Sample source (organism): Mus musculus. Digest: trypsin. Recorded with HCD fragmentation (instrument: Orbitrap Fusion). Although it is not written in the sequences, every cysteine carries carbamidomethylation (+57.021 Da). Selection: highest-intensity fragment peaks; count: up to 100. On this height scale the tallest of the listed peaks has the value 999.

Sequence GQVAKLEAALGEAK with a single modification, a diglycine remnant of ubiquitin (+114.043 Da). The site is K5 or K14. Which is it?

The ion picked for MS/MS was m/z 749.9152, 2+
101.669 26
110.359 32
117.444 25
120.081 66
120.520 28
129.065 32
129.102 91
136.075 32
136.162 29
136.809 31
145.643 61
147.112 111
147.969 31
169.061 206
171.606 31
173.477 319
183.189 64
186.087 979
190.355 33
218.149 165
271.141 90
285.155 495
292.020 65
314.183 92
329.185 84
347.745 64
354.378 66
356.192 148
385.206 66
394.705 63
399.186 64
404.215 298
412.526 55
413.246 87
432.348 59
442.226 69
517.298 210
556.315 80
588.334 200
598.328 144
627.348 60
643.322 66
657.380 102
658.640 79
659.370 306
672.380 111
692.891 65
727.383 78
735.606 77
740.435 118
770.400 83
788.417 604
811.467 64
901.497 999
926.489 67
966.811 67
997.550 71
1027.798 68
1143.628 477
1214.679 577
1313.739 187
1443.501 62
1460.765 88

The modification lies on K5, hence GQVAK[+114.0429]LEAALGEAK. The assignment to K5 agrees with y7 at 659.370, y8 at 788.417 and y9 at 901.497, while the assignment to K14 does not.

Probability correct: 0.99
Peak labels: y1-H2O at 129.10; y1 at 147.11; b2-NH3 at 169.06; b2 at 186.09; y2 at 218.15; b3 at 285.16; internal AK[+114.0429] at 314.18; y3-H2O at 329.19; b4 at 356.19; internal LEAA at 385.21; y8 2+ at 394.71; y4 at 404.22; y5 at 517.30; y6 at 588.33; b5 at 598.33; y12 2+ at 657.38; y7 at 659.37; y8-H2O at 770.40; y8 at 788.42; y9 at 901.50; y10 at 1143.63; y11 at 1214.68; y12 at 1313.74